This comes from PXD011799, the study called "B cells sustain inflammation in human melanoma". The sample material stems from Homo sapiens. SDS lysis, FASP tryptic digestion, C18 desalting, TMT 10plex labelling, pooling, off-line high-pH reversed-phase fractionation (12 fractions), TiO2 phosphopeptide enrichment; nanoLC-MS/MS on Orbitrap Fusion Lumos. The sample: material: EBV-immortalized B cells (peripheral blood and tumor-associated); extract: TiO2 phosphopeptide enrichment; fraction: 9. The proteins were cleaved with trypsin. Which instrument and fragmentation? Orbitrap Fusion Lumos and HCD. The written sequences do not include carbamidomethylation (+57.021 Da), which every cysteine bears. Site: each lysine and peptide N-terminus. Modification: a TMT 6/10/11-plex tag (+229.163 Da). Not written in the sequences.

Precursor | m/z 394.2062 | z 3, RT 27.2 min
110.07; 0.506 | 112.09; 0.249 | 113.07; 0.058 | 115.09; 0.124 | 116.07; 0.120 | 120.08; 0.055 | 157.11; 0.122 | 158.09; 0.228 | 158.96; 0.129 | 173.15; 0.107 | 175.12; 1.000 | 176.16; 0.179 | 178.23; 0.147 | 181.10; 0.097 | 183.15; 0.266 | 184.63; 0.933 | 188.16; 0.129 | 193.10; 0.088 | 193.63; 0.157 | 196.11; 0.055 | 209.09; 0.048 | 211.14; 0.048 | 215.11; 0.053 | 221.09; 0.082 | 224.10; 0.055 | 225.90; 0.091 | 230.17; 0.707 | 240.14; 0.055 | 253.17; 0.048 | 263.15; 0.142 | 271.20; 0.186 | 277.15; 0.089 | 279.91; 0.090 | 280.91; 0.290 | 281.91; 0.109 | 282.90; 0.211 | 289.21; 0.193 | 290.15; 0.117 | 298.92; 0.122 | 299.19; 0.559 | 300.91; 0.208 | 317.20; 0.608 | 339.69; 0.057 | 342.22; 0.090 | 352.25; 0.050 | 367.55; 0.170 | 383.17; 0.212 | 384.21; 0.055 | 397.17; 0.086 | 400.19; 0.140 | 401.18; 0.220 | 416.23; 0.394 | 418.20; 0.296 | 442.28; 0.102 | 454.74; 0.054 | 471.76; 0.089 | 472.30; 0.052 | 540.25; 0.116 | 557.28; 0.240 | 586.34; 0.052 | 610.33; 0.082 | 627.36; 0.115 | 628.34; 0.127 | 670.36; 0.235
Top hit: S[Phospho]PIRQDR
Chance of being right: 0.98
Elemental formula: C43[13C]4H83N15[15N]O17P | Precursor error: +0.3 ppm | Cleavages seen: 4 of 6 | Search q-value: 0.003 | Protein: Serine/arginine repetitive matrix protein 2 (SRRM2, Q9UQ35) | Neutral mass: 1179.597 Da
Peak labels: [(175.12, "y1"), (290.15, "y2"), (418.20, "y3"), (397.17, "b1"), (157.11, "y1-H2O"), (158.09, "y1-NH3"), (400.19, "y3-H2O"), (401.18, "y3-NH3"), (557.28, "y4-NH3"), (670.36, "y5-NH3"), (384.21, "y6-NH3^2+"), (610.33, "int(PIRQD)"), (112.09, "immonium R-NH3"), (230.17, "cleaved tag")]